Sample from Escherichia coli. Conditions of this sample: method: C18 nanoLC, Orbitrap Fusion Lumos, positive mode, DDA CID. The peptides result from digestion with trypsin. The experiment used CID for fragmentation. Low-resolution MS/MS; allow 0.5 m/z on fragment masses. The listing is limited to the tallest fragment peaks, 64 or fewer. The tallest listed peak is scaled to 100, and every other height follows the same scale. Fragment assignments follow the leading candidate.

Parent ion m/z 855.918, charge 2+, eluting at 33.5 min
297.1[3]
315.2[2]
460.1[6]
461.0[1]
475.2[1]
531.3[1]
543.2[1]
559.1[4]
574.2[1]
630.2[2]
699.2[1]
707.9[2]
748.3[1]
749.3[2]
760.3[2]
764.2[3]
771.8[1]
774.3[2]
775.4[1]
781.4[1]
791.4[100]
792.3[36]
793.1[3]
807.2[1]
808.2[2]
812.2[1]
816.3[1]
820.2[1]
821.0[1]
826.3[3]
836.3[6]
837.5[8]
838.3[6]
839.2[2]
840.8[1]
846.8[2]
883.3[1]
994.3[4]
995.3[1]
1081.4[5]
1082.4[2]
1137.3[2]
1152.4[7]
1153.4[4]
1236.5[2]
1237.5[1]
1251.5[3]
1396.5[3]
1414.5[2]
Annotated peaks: 315.2 y3, 460.1 b4, 461.0 b4 13C, 475.2 y4, 559.1 b5, 630.2 b6, 760.3 y7, 826.3 a8, 836.3 b8-H2O, 846.8 p-H2O^2, 994.3 y9, 995.3 y9 13C, 1081.4 y10, 1082.4 y10 13C, 1152.4 y11, 1153.4 y11 13C, 1236.5 b12, 1237.5 b12 13C, 1251.5 y12
Possible identities:
  [Delta:H(2)C(2)]-AAQYVASHPGEVC[Carbamidomethyl]PAK (85%)
Mods: an acetaldehyde adduct on the N-terminus and carbamidomethylation on C13
Bond coverage: 7 of 15
Protein match: Alkyl hydroperoxide reductase C (ahpC, P0AE10)
Residues: 154-169
Organism: Escherichia coli